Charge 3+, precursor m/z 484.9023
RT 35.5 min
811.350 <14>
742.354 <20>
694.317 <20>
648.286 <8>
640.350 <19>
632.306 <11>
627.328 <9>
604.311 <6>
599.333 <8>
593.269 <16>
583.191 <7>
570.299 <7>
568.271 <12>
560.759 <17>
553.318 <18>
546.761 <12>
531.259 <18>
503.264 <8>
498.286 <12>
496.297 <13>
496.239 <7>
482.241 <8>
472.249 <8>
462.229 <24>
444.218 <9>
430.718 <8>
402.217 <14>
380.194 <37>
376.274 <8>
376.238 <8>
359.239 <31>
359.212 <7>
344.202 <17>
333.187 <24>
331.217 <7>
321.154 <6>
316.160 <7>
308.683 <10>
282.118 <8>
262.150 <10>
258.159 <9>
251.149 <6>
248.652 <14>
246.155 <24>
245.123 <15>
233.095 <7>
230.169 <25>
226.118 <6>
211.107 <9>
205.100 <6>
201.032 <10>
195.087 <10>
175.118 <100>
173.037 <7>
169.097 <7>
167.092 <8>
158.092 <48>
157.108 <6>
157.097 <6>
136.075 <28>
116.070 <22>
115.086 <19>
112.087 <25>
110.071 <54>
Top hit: [+229.1629]-EREDTMEASR, probability 0.99
Mods: a TMT 6/10/11-plex tag on the N-terminus; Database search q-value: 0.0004; Protein match: Signal-induced proliferation-associated 1-like protein 2 (SIPA1L2, Q9P2F8); Stretches of unproven order: E3-D4
Assigned peaks: 112.087 is immonium R-NH3, 157.108 is y1-H2O, 158.092 is y1-NH3, 175.118 is y1, 205.100 is int. TM-CO, 230.169 is cleaved tag, 233.095 is int. TM, 245.123 is y2-NH3, 258.159 is b2(2+), 262.150 is y2, 316.160 is y3-NH3, 331.217 is a1, 333.187 is y3, 359.212 is b1, 380.194 is b4(2+), 430.718 is b5(2+), 444.218 is y4-H2O, 462.229 is y4, 496.239 is b6(2+), 498.286 is b2-NH3, 560.759 is b7(2+), 593.269 is y5, 627.328 is b3-NH3, 694.317 is y6, 742.354 is b4-NH3

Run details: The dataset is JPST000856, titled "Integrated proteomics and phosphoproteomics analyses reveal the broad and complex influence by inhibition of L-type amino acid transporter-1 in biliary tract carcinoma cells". The sample was obtained from Homo sapiens. The sample: strain: KKU-100; material: biliary tract cancer cells; extract: whole proteome. Proteins were digested with trypsin. Mass spectrometer used: Q Exactive.